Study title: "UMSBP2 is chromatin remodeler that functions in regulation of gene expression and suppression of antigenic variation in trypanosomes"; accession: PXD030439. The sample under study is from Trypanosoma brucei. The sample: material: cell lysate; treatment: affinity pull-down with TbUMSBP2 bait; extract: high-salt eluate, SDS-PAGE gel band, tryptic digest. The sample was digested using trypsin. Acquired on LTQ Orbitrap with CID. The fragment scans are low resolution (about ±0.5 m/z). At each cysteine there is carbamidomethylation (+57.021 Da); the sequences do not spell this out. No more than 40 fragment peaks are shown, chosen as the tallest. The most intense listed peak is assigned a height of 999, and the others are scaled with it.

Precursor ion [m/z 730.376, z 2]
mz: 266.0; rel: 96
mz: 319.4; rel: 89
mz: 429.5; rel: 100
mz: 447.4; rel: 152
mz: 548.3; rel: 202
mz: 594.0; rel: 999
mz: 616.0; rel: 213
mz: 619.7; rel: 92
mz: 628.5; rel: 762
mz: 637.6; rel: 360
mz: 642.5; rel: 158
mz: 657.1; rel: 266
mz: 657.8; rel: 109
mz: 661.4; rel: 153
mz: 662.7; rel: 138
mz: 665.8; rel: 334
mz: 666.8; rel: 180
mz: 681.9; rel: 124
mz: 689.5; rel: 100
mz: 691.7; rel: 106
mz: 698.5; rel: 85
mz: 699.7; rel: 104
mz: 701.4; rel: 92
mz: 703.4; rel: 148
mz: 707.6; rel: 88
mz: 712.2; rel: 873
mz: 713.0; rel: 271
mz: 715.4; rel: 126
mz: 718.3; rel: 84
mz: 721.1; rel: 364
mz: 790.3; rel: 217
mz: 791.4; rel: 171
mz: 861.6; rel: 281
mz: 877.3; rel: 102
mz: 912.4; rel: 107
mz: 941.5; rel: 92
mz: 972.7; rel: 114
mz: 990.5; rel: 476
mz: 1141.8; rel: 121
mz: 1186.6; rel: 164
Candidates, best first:
- VSSPVEAELTQSGR - 99%
Modified residues: none
Formula: C60H102N18O24
Share of listed intensity explained: 50%
Backbone bonds with an ion: 9 of 13
Species: Trypanosoma brucei
Marked peaks:
* 594.0 = y11 2+
* 628.5 = y12-H2O 2+
* 990.5 = y9
* 721.1 = precursor-H2O 2+
* 637.6 = y12 2+
* 861.6 = y8
* 790.3 = y7
* 548.3 = y5
* 1186.6 = y11
* 661.4 = y6
* 447.4 = y4
* 1141.8 = b11
* 912.4 = b9
* 319.4 = y3